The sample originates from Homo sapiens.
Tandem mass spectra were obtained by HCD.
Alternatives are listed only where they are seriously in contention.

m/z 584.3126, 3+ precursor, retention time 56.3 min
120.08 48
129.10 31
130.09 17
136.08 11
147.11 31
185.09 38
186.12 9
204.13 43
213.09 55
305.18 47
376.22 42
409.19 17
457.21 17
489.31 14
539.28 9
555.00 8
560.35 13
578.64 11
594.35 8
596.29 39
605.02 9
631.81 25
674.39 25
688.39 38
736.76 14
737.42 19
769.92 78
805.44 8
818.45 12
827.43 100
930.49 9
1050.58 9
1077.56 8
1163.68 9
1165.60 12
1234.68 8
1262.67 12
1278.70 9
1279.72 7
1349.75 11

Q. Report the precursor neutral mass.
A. Neutral mass = 3 × (m/z − 1.00728) = 1749.916 Da.

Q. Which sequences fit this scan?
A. PDYGIRDLFNAIATGK (0.90)

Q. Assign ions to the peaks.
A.
y1 +K: 147.11
y2 +G: 204.13
y3 +T: 305.18
y4 +A: 376.22
y5 +I: 489.31
y6 +A: 560.35
y7 +N: 674.39
y13(2+): 688.39
y14(2+) +Y: 769.92
y15(2+) +D: 827.43
b2 +PD: 213.09
b7(2+): 409.19
b9(2+) +LF: 539.28
b10(2+) +N: 596.29
b11(2+) +A: 631.81
y1-18: 129.10
y1-17: 130.09
y2-18: 186.12
a2: 185.09
precursor-17(3+): 578.64
imm(F): 120.08
imm(Y): 136.08

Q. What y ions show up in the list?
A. y1, y2, y3, y4, y5, y6, y7, y13, y14 and y15.

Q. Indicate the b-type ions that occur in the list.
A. b2, b7, b9, b10 and b11.

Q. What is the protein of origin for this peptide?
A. Catalase (CAT, P04040), residues 258 to 273.

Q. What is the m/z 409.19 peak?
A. m/z 409.19 is due to b7(2+), that is, the first 7 residues (PDYGIRD), charge 2+.